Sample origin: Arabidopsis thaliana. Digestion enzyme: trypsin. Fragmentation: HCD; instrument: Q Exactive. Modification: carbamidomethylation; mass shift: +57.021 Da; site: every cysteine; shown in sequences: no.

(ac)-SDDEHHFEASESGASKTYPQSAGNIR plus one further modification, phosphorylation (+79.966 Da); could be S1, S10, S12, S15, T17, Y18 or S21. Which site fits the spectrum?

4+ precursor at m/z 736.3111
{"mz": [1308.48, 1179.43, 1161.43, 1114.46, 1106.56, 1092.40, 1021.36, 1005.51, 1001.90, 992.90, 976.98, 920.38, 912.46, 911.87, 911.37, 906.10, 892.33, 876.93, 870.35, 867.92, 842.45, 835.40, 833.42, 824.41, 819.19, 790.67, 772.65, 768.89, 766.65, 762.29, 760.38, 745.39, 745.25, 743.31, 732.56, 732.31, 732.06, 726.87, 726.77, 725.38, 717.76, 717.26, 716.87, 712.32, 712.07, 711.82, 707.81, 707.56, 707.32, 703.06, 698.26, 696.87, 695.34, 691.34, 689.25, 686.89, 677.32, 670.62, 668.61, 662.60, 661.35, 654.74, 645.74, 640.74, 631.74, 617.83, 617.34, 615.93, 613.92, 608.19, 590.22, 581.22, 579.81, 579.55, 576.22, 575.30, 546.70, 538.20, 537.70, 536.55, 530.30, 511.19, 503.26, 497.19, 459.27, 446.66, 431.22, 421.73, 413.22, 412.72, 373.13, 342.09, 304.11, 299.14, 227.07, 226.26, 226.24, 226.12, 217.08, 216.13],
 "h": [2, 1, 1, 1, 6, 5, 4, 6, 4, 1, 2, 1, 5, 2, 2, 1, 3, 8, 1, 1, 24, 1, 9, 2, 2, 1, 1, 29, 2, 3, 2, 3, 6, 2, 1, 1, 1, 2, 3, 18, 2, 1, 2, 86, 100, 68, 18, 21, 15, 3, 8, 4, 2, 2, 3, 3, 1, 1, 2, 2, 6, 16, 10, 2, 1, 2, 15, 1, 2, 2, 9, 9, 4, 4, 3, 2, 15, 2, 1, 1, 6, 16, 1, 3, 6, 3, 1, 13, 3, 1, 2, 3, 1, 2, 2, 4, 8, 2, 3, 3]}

S1 accounts for y17++ at 876.93, y18++ at 912.46 and y19++ at 976.98, which S10 cannot do. Compatible with y15++ at 768.89, y16++ at 833.42 and y17++ at 876.93: S1. Not compatible: S12. S1 fits y14++ at 725.38, y15++ at 768.89 and y16++ at 833.42; the alternative, S15, fails to. It sits on S1: (ac)-S(ph)DDEHHFEASESGASKTYPQSAGNIR.

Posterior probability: 0.99
Annotated peaks:
- y4, 459.27
- y5, 530.30
- y6, 617.34
- y7, 745.39
- y8, 842.45
- y8++, 421.73
- y9, 1005.51
- y9++, 503.26
- y10, 1106.56
- y11++, 617.83
- y12++, 661.35
- y13++, 696.87
- y14++, 725.38
- y15++, 768.89
- y16++, 833.42
- y17++, 876.93
- y18++, 912.46
- y19++, 976.98
- y8-H2O++, 412.72
- y8-NH3++, 413.22
- y14-NH3++, 716.87
- y15-NH3++, 760.38
- y16-H2O++, 824.41
- y17-H2O++, 867.92
- b2-H3PO4, 227.07
- b3-H3PO4, 342.09
- b5-H3PO4, 608.19
- b6-H3PO4, 745.25
- b6-H3PO4++, 373.13
- b7-H3PO4, 892.33
- b7-H3PO4++, 446.66
- b8-H3PO4, 1021.36
- b8-H3PO4++, 511.19
- b9-H3PO4, 1092.40
- b9-H3PO4++, 546.70
- b10-H3PO4, 1179.43
- b10-H3PO4++, 590.22
- b11-H3PO4, 1308.48
- b11-H3PO4++, 654.74
- b12-H3PO4++, 698.26
- b13-H3PO4++, 726.77
- b14-H3PO4++, 762.29
- b17-H3PO4++, 920.38
- b18-H3PO4++, 1001.90
- b20-H3PO4++, 1114.46
- parent-H3PO4++++, 711.82
- parent-NH3++++, 732.06
- internal SK, 216.13
- internal SE, 217.08
- internal PQ, 226.12
- internal SES, 304.11
- parent-H3PO4++++ isotope, 712.07
- parent-H3PO4++++ 2nd isotope, 712.32
- parent-NH3++++ isotope, 732.31
- parent-NH3++++ 2nd isotope, 732.56